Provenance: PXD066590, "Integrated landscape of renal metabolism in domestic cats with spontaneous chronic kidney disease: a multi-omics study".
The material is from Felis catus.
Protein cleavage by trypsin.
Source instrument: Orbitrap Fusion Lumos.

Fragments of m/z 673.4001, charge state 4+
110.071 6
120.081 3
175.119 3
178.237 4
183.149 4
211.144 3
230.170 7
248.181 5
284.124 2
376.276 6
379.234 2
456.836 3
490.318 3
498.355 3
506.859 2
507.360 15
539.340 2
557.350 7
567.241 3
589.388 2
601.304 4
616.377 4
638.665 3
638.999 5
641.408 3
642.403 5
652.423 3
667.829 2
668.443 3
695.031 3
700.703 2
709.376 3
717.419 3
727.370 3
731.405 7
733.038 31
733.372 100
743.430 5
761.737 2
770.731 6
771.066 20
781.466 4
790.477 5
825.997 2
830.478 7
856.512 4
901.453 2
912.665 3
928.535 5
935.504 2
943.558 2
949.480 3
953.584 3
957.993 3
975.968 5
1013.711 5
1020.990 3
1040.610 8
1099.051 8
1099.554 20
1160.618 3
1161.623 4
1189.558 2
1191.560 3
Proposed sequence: (+229.16)-K(+229.16)ILVTPPQEDAPLVDITNIR
Posterior probability: 0.99
PTMs: a TMT 6/10/11-plex tag on the N-terminus and a TMT 6/10/11-plex tag on K1
Chemical formula: C116[13C]8H210N28[15N]2O35
Precursor error: -2.6 ppm
Matched intensity: 23%
Bonds covered: 10 of 19
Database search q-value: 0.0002
Protein match: Transketolase (TKT, A0ABI7YVR3)
Taxon: Felis catus
Interpreted peaks: 175.119 y1, 183.149 int(PL-CO), 211.144 int(PL), 230.170 intact tag, 284.124 int(DAP), 456.836 b4(2+), 498.355 b5-H2O(2+), 507.360 b5(2+), 567.241 int(PPQED), 616.377 y5, 668.443 b8(2+), 731.405 y6, 781.466 b10-H2O(2+), 790.477 b10(2+), 825.997 b11(2+), 830.478 y7, 912.665 b4, 943.558 y8, 1013.711 b5, 1040.610 y9
Probable co-eluting peptide: (+229.16)-IVDWLPQNDLLAHPR, 3+, precursor 672.71. Ions: 557.350 b3, 743.430 b4, 856.512 b5, 935.504 y8, 1160.618 y10